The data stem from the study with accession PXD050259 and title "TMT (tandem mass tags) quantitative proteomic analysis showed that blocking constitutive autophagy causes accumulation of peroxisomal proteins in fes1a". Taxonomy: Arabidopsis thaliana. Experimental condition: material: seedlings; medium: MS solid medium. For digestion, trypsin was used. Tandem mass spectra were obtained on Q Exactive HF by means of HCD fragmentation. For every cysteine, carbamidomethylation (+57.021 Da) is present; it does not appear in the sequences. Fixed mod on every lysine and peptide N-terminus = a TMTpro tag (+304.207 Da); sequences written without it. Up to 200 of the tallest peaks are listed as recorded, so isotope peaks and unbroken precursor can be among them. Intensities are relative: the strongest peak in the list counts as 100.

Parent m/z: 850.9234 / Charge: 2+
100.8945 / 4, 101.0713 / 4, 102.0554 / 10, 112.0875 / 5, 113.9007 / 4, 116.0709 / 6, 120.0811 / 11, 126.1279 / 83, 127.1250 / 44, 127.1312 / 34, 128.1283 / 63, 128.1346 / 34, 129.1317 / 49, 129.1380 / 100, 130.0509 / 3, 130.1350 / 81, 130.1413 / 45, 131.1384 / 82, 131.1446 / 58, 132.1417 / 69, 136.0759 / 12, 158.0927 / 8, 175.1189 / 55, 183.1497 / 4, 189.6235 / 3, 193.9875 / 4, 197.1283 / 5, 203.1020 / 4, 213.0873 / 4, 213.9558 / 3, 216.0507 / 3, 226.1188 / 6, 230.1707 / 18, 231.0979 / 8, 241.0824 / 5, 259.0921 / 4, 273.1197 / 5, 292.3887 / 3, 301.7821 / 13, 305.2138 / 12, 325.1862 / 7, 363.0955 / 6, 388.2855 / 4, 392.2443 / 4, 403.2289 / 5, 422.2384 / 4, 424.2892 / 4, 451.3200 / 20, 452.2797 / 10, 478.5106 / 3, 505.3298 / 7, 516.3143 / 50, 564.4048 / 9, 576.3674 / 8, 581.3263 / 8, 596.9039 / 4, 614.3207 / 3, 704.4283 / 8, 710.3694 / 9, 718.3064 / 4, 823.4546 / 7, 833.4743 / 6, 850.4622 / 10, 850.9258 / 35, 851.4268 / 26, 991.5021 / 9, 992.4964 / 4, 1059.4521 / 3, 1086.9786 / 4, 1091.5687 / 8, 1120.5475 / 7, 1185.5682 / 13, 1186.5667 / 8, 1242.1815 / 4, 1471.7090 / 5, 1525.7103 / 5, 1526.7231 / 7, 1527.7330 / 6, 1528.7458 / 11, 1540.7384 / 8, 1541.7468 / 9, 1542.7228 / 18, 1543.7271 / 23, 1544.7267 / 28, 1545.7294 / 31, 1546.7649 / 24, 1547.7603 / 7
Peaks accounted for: y1 = 175.1189; y3 = 403.2289; y4 = 516.3143; y8 = 991.5021; y9 = 1120.5475; b1 = 452.2797; b2 = 581.3263; b3 = 710.3694; b4 = 823.4546; b10 = 1526.7231; y1-NH3 = 158.0927; y2-NH3 = 273.1197; y5-NH3 = 614.3207; a1 = 424.2892; parent 2+ = 850.9258; internal CSD = 363.0955; immonium E = 102.0554; immonium R-NH3 = 112.0875; immonium F = 120.0811; tag ion = 305.2138; reporter = 126.1279; reporter = 127.1250; reporter = 127.1312; reporter = 128.1283; reporter = 128.1346; reporter = 129.1317; reporter = 129.1380; reporter = 130.1350; reporter = 130.1413; reporter = 131.1384; reporter = 131.1446; reporter = 132.1417; parent 2+ M+1 = 851.4268; b10 M+1 = 1527.7330; b10 M+2 = 1528.7458
Top hit: FEELCSDLLDR
How sure: high, 90%
Formula: C67[13C]7H118N16[15N]2O25S; Theoretical neutral mass: 1699.8412 Da; Explained intensity: 71%; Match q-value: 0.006; Measured neutral mass: 1699.832 Da; Residues whose order the peaks leave open: C5-D7, L9-D10